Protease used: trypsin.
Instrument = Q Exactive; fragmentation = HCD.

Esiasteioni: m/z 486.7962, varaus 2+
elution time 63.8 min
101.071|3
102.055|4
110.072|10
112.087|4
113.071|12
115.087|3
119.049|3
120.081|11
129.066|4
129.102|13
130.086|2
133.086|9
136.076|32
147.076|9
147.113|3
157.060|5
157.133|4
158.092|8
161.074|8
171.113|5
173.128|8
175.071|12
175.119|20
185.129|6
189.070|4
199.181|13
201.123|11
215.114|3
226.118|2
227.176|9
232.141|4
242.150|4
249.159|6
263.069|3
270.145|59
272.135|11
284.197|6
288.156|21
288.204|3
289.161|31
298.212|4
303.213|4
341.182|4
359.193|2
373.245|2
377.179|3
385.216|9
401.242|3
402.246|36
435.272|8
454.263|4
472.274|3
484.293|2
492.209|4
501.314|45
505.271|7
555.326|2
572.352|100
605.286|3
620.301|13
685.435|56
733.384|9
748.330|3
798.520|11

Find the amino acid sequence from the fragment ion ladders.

The neutral mass of the precursor (m/z 486.7962, 2+) is 971.578 Da.

We read the y series from the C-terminus, starting from water plus a proton (19.018):
y1 175.119: +156.101 = R
y2 232.141: +57.022 = G
y3 289.161: +57.020 = G
y4 402.246: +113.085 = L/I
y5 501.314: +99.068 = V
y6 572.352: +71.038 = A
y7 685.435: +113.083 = L/I
y8 798.520: +113.085 = L/I
Delta mass, final y ion to intact peptide (MH+): 174.07 = possibly A + C, or S + S (order not shown)

b-ion series, N-terminus onward, starting at 1.007 (a proton):
b2 175.071: +174.064 = possibly A + C, or S + S (order not shown)
b3 288.156: +113.085 = L/I
b4 401.242: +113.086 = L/I
b5 472.274: +71.032 = A

Combined: [174.064]LLAVLGGR. These steps give only the mass of each gap. L stands for leucine or isoleucine, which have the same mass.

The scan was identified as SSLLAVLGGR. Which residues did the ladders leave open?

The gap of 174.064 is SS, calculated 174.064.
The peptide's calculated mass is 971.576 Da.

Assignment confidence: 99%
Annotation: 175.119 (y1 +R), 232.141 (y2 +G), 289.161 (y3 +G), 402.246 (y4 +L), 501.314 (y5 +V), 572.352 (y6 +A), 685.435 (y7 +L), 798.520 (y8 +L), 175.071 (b2 +SS), 288.156 (b3 +L), 401.242 (b4 +L), 472.274 (b5 +A), 158.092 (y1-NH3), 215.114 (y2-NH3), 272.135 (y3-NH3), 385.216 (y4-NH3), 484.293 (y5-NH3), 555.326 (y6-NH3), 157.060 (b2-H2O), 270.145 (b3-H2O), 454.263 (b5-H2O), 147.076 (a2), 373.245 (a4), 157.133 (internal LA-CO), 171.113 (internal AV), 173.128 (internal SL-CO), 185.129 (internal LA), 199.181 (internal LL-CO), 201.123 (internal SL), 227.176 (internal LL), 284.197 (internal LAV), 298.212 (internal LLA), 112.087 (R-NH3 immonium)